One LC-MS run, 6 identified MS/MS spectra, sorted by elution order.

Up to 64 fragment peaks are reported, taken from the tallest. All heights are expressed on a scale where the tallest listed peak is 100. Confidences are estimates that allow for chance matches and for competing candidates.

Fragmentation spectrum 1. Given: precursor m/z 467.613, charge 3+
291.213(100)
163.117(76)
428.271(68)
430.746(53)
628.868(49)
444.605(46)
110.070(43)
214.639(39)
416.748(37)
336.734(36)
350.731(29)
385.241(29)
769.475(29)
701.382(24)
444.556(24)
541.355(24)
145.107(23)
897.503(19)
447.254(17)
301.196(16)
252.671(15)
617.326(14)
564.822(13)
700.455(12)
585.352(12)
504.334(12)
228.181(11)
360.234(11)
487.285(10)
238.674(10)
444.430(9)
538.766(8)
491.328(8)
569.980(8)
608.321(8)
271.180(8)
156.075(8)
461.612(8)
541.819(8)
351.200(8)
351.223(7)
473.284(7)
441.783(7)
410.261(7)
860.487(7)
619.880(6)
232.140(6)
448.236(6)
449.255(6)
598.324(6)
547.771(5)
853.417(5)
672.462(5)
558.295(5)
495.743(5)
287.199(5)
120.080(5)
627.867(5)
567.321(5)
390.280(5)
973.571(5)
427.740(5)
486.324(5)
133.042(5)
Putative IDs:
- (+144.10)-SK(+144.10)PVC(+57.02)IHK(+144.10) - 0.90
Formula: C54[13C]9H109N16[15N]3O14S | Measured neutral mass: 1399.817 Da
Ions assigned: immonium H = 110.070; immonium C(cam) = 133.042; whole tag = 145.107; y2 2+ = 214.639; b1 = 232.140; b2 2+ = 252.671; y3 2+ = 271.180; y1 = 291.213; b3 2+ = 301.196; b4 2+ = 350.731; y2-H2O = 410.261; y2 = 428.271; b5 2+ = 430.746; y6 2+ = 449.255; prec-H2O 3+ = 461.612; b2-H2O = 486.324; b6 2+ = 487.285; b2 = 504.334; y3 = 541.355; y7 2+ = 585.352; a4 = 672.462; b4 = 700.455; y4 = 701.382; b5 = 860.487; y6 = 897.503; b6 = 973.571

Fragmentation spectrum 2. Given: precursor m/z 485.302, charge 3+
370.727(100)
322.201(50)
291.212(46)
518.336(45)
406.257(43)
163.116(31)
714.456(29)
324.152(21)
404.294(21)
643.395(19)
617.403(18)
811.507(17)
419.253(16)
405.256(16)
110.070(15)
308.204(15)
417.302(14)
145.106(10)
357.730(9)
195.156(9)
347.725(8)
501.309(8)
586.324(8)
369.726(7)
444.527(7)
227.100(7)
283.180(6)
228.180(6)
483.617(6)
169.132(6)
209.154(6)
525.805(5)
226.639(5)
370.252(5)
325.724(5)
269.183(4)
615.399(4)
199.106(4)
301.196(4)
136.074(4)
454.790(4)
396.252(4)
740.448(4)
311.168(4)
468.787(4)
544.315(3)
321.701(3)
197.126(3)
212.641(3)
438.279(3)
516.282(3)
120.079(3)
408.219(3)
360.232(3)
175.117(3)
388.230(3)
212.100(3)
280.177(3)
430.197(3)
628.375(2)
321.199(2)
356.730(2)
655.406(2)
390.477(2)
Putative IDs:
- (+144.10)-K(+144.10)PEPPVNLK(+144.10) - 0.90
Formula: C59[13C]9H116N15[15N]3O16 | Measured neutral mass: 1452.884 Da
Ions assigned: whole tag = 145.106; internal PV-CO = 169.132; internal PV = 197.126; internal PE-CO = 199.106; b1 2+ = 209.154; internal PE = 227.100; y1 = 291.212; internal PVN = 311.168; b3 2+ = 322.201; internal PEP = 324.152; y5 2+ = 357.730; b4 2+ = 370.727; y2 = 404.294; y6 2+ = 406.257; internal PPVN = 408.219; b1 = 417.302; b5 2+ = 419.253; b6 2+ = 468.787; y3-NH3 = 501.309; y3 = 518.336; b7 2+ = 525.805; a3 = 615.399; y4 = 617.403; b3 = 643.395; y5 = 714.456; b4 = 740.448; y6 = 811.507

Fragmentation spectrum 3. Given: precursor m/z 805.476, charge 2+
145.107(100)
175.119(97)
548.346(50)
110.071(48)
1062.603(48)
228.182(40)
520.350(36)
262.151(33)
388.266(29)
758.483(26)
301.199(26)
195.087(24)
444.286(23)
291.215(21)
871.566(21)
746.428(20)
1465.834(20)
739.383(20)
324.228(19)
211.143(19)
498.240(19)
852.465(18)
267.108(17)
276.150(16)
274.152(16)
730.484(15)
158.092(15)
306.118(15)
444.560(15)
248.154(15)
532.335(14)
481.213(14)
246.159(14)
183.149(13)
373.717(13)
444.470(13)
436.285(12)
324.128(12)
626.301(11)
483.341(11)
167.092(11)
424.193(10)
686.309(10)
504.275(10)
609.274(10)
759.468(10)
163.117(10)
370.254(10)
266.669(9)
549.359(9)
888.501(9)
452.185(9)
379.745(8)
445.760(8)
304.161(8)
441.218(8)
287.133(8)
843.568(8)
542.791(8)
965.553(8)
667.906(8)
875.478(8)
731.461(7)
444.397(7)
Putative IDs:
- (+144.10)-MK(+144.10)PILLQGHER - 0.99
Formula: C66[13C]6H124N20[15N]2O17S | Measured neutral mass: 1608.937 Da
Ions assigned: immonium H = 110.071; whole tag = 145.107; y1-NH3 = 158.092; internal GH-CO = 167.092; y1 = 175.119; internal PI-CO = 183.149; internal GH = 195.087; internal PI = 211.143; a1 = 248.154; internal HE = 267.108; b1 = 276.150; y2-NH3 = 287.133; y2 = 304.161; internal GHE-H2O = 306.118; internal GHE = 324.128; internal PIL = 324.228; internal K(+144.10)P = 370.254; y3-NH3 = 424.193; b5 2+ = 436.285; y3 = 441.218; internal QGHE = 452.185; y4-NH3 = 481.213; internal K(+144.10)PI = 483.341; y4 = 498.240; a2 = 520.350; b2 = 548.346; y5-NH3 = 609.274; y5 = 626.301; y10 2+ = 667.906; a4 = 730.484; y6 = 739.383; b4 = 758.483; a5 = 843.568; y7 = 852.465; b5 = 871.566; y8 = 965.553; y9 = 1062.603

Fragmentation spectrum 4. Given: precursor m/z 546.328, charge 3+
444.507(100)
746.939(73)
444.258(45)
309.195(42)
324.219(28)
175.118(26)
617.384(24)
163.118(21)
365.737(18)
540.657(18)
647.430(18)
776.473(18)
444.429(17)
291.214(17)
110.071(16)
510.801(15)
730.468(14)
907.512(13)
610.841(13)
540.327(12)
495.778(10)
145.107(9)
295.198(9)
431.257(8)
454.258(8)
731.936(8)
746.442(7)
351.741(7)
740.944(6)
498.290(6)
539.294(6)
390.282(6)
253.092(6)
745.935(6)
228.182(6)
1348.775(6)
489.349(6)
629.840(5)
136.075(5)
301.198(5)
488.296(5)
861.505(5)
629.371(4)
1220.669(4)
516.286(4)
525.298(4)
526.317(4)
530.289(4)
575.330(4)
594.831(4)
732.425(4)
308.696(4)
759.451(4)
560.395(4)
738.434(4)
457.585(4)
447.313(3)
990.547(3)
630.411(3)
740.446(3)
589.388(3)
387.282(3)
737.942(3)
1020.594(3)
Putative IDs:
- (+144.10)-K(+144.10)AEIMESIK(+144.10)R - 0.99
Formula: C63[13C]9H129N18[15N]3O19S | Measured neutral mass: 1635.962 Da
Ions assigned: whole tag = 145.107; y1 = 175.118; b3 2+ = 309.195; y4 2+ = 324.219; b4 2+ = 365.737; b5 2+ = 431.257; y2 = 447.313; y6 2+ = 454.258; b6 2+ = 495.778; y7 2+ = 510.801; b7-H2O 2+ = 530.289; b7 2+ = 539.294; prec-H2O 3+ = 540.327; prec-NH3 3+ = 540.657; y3 = 560.395; a3 = 589.388; y9 2+ = 610.841; b3 = 617.384; y4 = 647.430; b4 = 730.468; b9 2+ = 731.936; y5-NH3 = 759.451; y5 = 776.473; b5 = 861.505; y6 = 907.512; b6 = 990.547; y7 = 1020.594; y9 = 1220.669

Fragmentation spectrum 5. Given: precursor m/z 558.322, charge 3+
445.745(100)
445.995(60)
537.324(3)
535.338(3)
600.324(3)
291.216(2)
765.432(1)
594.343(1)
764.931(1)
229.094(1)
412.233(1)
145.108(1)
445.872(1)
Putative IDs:
- (+144.10)-NNLNPVWRPFK(+144.10) - 0.90
Formula: C73[13C]6H121N21[15N]2O17 | Measured neutral mass: 1671.944 Da
Ions assigned: whole tag = 145.108; y1 = 291.216; y3 = 535.338; y7 2+ = 537.324; y8 2+ = 594.343; b4 = 600.324

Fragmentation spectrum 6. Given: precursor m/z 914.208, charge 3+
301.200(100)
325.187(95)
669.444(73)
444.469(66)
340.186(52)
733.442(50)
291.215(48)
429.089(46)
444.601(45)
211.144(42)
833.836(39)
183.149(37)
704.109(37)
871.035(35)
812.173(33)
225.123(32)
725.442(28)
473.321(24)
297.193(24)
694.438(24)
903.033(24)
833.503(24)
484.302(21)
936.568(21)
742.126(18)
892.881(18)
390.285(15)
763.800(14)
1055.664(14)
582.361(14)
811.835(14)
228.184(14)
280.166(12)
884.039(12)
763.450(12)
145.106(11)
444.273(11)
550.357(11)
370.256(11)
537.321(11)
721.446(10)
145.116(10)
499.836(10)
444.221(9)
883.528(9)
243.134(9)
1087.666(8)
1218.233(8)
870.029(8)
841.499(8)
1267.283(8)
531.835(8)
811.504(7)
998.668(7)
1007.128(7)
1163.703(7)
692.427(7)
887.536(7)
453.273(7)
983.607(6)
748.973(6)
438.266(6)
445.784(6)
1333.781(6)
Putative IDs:
- (+42.01)-SLPLNPK(+144.10)PFLNGLTGK(+144.10)PVM(+15.99)VK(+144.10) - 0.99
Formula: C119[13C]9H214N29[15N]3O31S | Measured neutral mass: 2739.602 Da
Ions assigned: b2-H2O = 225.123; b2 = 243.134; y1 = 291.215; internal PLN = 325.187; b3 = 340.186; y2 = 390.285; b4 = 453.273; y3-CH4SO = 473.321; internal NPK(+144.10) = 484.302; y7-CH4SO 2+ = 499.836; y7 2+ = 531.835; y3 = 537.321; y8-CH4SO 2+ = 550.357; y8 2+ = 582.361; y5-CH4SO = 669.444; internal PLNPK(+144.10) = 694.438; y5 = 733.442; y19 3+ = 833.503; y19 3+ isotope = 833.836; y14-CH4SO 2+ = 871.035; prec-CH4SO 3+ = 892.881; y14 2+ = 903.033; b7 = 936.568; y7-CH4SO = 998.668; y16-CH4SO 2+ = 1055.664; y16 2+ = 1087.666; y8 = 1163.703

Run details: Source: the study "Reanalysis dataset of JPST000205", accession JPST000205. The sample derives from Homo sapiens. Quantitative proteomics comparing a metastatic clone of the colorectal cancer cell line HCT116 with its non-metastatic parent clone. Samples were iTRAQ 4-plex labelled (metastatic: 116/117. Experimental condition: strain: HCT116; material: cells; health: colorectal cancer; itraq mix: metastatic clone (116, 117) vs non-metastatic parent clone (114, 115). The sample was digested using trypsin. The spectra were recorded on LTQ Orbitrap Velos.